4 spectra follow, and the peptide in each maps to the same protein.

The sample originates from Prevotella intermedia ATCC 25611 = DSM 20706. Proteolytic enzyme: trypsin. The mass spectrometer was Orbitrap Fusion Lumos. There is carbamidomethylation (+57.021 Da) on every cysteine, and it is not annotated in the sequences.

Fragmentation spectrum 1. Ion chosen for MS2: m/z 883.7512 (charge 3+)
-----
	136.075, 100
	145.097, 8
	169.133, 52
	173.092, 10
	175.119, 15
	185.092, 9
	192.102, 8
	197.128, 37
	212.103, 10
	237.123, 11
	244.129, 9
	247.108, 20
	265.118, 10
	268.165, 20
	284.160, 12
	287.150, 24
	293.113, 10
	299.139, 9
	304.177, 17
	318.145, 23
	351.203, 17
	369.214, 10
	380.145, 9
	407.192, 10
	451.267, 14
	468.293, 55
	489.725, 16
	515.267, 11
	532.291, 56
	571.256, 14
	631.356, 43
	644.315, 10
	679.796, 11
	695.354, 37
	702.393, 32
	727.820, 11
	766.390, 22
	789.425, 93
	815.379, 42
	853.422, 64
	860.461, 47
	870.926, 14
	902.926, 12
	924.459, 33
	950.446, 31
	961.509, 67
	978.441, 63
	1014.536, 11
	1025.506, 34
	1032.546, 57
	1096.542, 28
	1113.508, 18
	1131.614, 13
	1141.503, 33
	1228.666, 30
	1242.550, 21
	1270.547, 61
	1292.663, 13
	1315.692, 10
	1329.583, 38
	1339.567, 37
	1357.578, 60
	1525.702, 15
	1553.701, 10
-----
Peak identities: 175.119 = y1 +R; 532.291 = y4 +PLM(ox); 695.354 = y5 +Y; 766.390 = y6 +A; 853.422 = y7 +S; 924.459 = y8 +A; 1025.506 = y9 +T; 1096.542 = y10 +A; 1292.663 = y12 +PV; 304.177 = b2 +FR; 515.267 = b4 +PN; 644.315 = b5 +E; 815.379 = b7 +GN; 978.441 = b8 +Y; 489.725 = b8(2+); 1141.503 = b9 +Y; 571.256 = b9(2+); 1270.547 = b10 +E; 1357.578 = b11 +S; 727.820 = b12(2+) +P; 1553.701 = b13 +V; 468.293 = y4-64; 631.356 = y5-64; 702.393 = y6-64; 789.425 = y7-64; 860.461 = y8-64; 961.509 = y9-64; 1032.546 = y10-64; 1131.614 = y11-64; 1228.666 = y12-64; 1315.692 = y13-64; 287.150 = b2-17; 1339.567 = b11-18; 950.446 = a8; 1113.508 = a9; 1242.550 = a10; 1329.583 = a11; 1525.702 = a13; 145.097 = AT-28 internal; 169.133 = PV-28 internal; 173.092 = AT internal; 185.092 = SP internal; 197.128 = PV internal; 212.103 = PN internal; 244.129 = ATA internal; 265.118 = YE-28 internal; 268.165 = PVA internal; 284.160 = SPV internal; 293.113 = YE internal; 369.214 = PVAT internal; 380.145 = YES internal; 136.075 = imm. Y
Possible peptides: {"FRPNEGNYYESPVATASAYPLM(ox)R": "secure, 99%"}

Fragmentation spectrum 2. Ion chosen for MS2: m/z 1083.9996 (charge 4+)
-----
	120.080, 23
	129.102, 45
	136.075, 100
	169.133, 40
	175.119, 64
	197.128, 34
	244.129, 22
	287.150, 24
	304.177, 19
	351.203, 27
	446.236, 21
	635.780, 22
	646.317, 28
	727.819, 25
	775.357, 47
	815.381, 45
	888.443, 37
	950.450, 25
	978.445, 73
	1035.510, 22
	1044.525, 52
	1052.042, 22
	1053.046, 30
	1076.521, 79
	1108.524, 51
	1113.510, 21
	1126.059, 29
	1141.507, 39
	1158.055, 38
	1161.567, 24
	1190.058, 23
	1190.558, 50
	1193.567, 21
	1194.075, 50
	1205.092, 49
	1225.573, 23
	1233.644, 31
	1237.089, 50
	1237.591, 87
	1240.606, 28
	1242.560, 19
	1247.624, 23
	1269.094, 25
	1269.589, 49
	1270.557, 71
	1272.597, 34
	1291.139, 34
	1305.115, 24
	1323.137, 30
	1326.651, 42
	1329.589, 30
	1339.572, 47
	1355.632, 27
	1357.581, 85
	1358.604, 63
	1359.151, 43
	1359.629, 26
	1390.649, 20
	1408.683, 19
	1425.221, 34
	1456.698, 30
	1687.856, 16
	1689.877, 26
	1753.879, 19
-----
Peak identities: 175.119 = y1 +R; 446.236 = y4 +AAE; 646.317 = y6 +AE; 775.357 = y7 +E; 888.443 = y8 +I; 1035.510 = y9 +F; 1108.524 = y18(2+); 1190.058 = y19(2+) +Y; 1225.573 = y20(2+) +A; 1269.094 = y21(2+) +S; 1390.649 = y24(2+) +ATA; 304.177 = b2 +FR; 815.381 = b7; 978.445 = b8 +Y; 1141.507 = b9 +Y; 1270.557 = b10 +E; 635.780 = b10(2+); 1357.581 = b11 +S; 727.819 = b12(2+) +P; 1076.521 = y18-64(2+); 1158.055 = y19-64(2+); 1193.567 = y20-64(2+); 1237.089 = y21-64(2+); 287.150 = b2-17; 1339.572 = b11-18; 950.450 = a8; 1113.510 = a9; 1242.560 = a10; 1329.589 = a11; 244.129 = ATA internal; 120.080 = imm. F; 136.075 = imm. Y; 1190.558 = y19(2+) isotope; 1194.075 = y20-64(2+) isotope; 1237.591 = y21-64(2+) isotope; 1269.589 = y21(2+) isotope
Possible peptides: {"FRPNEGNYYESPVATASAYPLM(ox)RVEEM(ox)YFIEAEAAER": "secure, 99%"}

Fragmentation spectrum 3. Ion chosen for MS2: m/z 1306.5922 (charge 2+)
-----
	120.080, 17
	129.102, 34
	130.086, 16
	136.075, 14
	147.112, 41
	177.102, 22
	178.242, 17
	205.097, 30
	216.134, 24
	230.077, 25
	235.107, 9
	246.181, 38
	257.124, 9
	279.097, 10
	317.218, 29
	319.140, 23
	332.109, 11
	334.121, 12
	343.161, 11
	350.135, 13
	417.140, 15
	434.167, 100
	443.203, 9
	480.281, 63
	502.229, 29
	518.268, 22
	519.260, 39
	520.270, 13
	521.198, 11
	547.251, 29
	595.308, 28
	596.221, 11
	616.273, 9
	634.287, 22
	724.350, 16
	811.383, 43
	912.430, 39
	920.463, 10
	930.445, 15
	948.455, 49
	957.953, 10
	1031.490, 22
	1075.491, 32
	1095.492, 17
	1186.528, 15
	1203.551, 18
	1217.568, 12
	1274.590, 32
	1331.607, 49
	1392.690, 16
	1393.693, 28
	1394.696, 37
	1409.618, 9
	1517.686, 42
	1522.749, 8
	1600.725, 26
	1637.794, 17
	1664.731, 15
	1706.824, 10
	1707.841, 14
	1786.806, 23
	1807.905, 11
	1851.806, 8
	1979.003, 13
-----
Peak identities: 147.112 = y1 +K; 246.181 = y2 +V; 317.218 = y3 +A; 480.281 = y4 +Y; 595.308 = y5 +D; 724.350 = y6 +E; 811.383 = y7 +S; 912.430 = y8 +T; 1075.491 = y9 +Y; 1203.551 = y10 +Q; 1274.590 = y11 +A; 1331.607 = y12 +G; 1517.686 = y13 +W; 1664.731 = y14 +M(ox); 205.097 = b2 +GF; 319.140 = b3 +N; 434.167 = b4 +D; 547.251 = b5 +I; 634.287 = b6 +S; 948.455 = b8 +KW; 1095.492 = b9 +M(ox); 1409.618 = b12 +WGA; 129.102 = y1-18; 130.086 = y1-17; 1186.528 = y10-17; 1600.725 = y14-64; 1786.806 = y15-64; 417.140 = b4-17; 616.273 = b6-18; 930.445 = b8-18; 1031.490 = b9-64; 1217.568 = b10-64; 177.102 = a2; 920.463 = a8; 216.134 = SK internal; 230.077 = ND internal; 235.107 = YA internal; 257.124 = GAQ internal; 279.097 = DY internal; 332.109 = SED internal; 334.121 = WM(ox) internal; 343.161 = NDI internal; 350.135 = DYA internal; 443.203 = WGAQ internal; 120.080 = imm. F; 136.075 = imm. Y
Possible peptides: {"GFNDISKWM(ox)WGAQYTSEDYAVK": "secure, 99%"}

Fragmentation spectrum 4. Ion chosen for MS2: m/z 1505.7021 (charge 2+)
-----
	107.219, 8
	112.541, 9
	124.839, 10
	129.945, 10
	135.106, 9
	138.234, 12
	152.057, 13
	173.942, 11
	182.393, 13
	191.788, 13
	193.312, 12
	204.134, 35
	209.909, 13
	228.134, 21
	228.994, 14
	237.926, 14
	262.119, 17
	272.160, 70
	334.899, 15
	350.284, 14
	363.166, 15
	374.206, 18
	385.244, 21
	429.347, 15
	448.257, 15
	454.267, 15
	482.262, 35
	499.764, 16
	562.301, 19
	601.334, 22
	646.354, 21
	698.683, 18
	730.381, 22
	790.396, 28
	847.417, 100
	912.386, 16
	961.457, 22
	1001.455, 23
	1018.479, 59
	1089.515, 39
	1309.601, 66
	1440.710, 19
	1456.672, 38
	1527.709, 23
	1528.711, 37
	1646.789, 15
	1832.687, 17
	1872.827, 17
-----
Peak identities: 204.134 = y2 +GK; 448.257 = y4 +MI; 562.301 = y5 +N; 790.396 = y7 +PM; 847.417 = y8 +G; 961.457 = y9 +N; 1018.479 = y10 +G; 1089.515 = y11 +A; 1309.601 = y13 +GY; 1456.672 = y14 +F; 1527.709 = y15 +A; 272.160 = b3 +TGI; 385.244 = b4 +I; 646.354 = b6 +NF; 1001.455 = y10-17; 482.262 = b5-17; 730.381 = b7-17; 228.134 = IN internal; 262.119 = NF internal; 363.166 = NFT internal; 1528.711 = y15 isotope
Possible peptides: {"TGIINFTSFASNETAFGYAGNGPMNMIGK": "secure, 99%"}

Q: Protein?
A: RagB/SusD family nutrient uptake outer membrane protein (CUB97_06185, A0A2M8M9H4).

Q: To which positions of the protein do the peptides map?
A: GFNDISKWMWGAQYTSEDYAVK (287-308), TGIINFTSFASNETAFGYAGNGPMNMIGK (309-337), FRPNEGNYYESPVATASAYPLMR (389-411), FRPNEGNYYESPVATASAYPLMRVEEMYFIEAEAAER (389-425).

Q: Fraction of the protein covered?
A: 16% coverage, from 88 of 539 residues.